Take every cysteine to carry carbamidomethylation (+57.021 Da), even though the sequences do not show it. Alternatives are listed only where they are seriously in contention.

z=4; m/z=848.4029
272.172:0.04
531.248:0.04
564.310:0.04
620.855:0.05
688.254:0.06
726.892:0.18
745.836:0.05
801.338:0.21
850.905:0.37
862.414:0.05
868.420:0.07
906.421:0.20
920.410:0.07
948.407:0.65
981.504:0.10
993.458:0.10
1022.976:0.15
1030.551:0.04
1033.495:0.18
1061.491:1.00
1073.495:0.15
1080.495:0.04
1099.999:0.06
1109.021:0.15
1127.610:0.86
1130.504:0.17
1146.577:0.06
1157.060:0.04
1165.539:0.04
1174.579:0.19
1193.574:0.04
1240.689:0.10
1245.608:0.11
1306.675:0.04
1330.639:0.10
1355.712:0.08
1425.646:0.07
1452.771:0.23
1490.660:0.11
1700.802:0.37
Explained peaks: b9(2+) = 531.248; b6 = 688.254; y12(2+) = 745.836; b7 = 801.338; y14(2+) = 850.905; y7 = 862.414; y15-NH3(2+) = 906.421; a8 = 920.410; b8 = 948.407; y8 = 993.458; y17(2+) = 1022.976; a9 = 1033.495; b9 = 1061.491; y18(2+) = 1073.495; y19-H2O(2+) = 1099.999; y19(2+) = 1109.021; y9 = 1130.504; a10 = 1146.577; y20-NH3(2+) = 1157.060; y20(2+) = 1165.539; b10 = 1174.579; b11 = 1245.608; y11 = 1330.639; y12 = 1490.660; y14 = 1700.802
Suggested sequence: DADRDDLFLIATSEQPLCSLHMNETLEEK
Probability correct: 0.90
Elemental formula: C143H228N38O53S2
Calculated mass: 3389.5755 Da
Error: +2.1 ppm
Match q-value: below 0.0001
Residues the ladder does not order: D1-D6, S13-Q15, P16-L17, S19-L20, N23-K29

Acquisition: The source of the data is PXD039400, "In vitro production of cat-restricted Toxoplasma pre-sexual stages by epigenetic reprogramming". Species in the dataset: Homo sapiens and Toxoplasma gondii RH. The protein sample was treated with trypsin for digestion. These spectra were measured on Q Exactive HF.